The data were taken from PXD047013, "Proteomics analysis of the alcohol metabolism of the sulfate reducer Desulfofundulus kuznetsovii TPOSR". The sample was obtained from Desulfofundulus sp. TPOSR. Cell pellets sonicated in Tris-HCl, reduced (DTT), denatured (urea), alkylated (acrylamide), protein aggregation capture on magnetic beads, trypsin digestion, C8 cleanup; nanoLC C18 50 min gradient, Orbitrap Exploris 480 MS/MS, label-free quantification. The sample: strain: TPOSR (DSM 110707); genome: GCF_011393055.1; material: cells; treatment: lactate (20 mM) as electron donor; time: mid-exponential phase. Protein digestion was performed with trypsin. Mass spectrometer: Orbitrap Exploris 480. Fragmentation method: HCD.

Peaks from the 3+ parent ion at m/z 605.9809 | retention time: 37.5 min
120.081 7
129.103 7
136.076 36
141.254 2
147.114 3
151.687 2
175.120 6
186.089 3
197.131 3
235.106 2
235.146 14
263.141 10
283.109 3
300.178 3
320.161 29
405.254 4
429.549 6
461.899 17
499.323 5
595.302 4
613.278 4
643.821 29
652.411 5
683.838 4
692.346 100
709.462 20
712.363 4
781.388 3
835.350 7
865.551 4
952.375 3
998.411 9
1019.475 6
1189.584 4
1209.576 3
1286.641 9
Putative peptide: VYGLPPGLGSYVHWDR (very strong)
Mods: none
Elemental formula: C86H122N22O22
Error: +5.8 ppm
Matched intensity: 68%
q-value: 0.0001
Protein match: Chorismate synthase (aroC, A0A1M6GF16)
Residues: 281-296
Stretches of unproven order: V1-Y2, G7-L8, G9-Y11, H13-D15
What each peak is: 692.346 [y12^2+], 136.076 [Y immonium], 320.161 [b3], 643.821 [y11^2+], 235.146 [a2], 263.141 [b2], 1286.641 [y11], 1019.475 [y8], 175.120 [y1], 683.838 [y12-NH3^2+], 712.363 [y5], 1189.584 [y10], 595.302 [y10^2+], 613.278 [y4]